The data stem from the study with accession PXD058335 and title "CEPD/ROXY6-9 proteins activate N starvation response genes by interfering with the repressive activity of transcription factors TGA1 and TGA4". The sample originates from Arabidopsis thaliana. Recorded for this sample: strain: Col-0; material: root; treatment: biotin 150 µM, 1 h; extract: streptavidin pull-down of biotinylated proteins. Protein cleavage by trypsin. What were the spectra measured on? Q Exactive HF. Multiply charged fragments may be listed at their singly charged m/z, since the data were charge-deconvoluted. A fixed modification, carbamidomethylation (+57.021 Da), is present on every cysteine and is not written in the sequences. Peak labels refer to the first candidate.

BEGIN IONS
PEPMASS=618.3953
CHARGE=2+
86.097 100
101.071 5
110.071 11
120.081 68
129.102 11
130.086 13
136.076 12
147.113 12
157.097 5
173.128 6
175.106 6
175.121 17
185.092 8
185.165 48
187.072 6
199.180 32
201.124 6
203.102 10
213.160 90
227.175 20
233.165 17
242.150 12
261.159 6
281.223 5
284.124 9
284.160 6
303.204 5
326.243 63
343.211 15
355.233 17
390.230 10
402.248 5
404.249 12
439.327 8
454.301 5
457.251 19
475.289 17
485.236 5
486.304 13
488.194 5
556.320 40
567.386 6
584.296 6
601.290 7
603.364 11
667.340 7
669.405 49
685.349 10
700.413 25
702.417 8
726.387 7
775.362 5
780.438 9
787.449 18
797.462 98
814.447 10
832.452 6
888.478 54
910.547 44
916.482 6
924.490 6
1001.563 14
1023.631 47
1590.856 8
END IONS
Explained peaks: 175.121 -> y1; 343.211 -> y3; 457.251 -> y4; 556.320 -> y5; 669.405 -> y6; 797.462 -> y7; 910.547 -> y8; 1023.631 -> y9; 213.160 -> b2; 326.243 -> b3; 439.327 -> b4; 567.386 -> b5; 780.438 -> y7-NH3; 185.165 -> a2; 199.180 -> internal LI-CO; 227.175 -> internal LI; 242.150 -> internal IQ; 355.233 -> internal LIQ; 454.301 -> internal VLIQ; 86.097 -> imm(L/I); 101.071 -> imm(Q)
Match: IVLIQIVNPAR
How sure: likely, 70%
Lower-ranked matches: LVLIQIVNPAR (long shot, 30%)
These differ only by I and L, which have the same mass.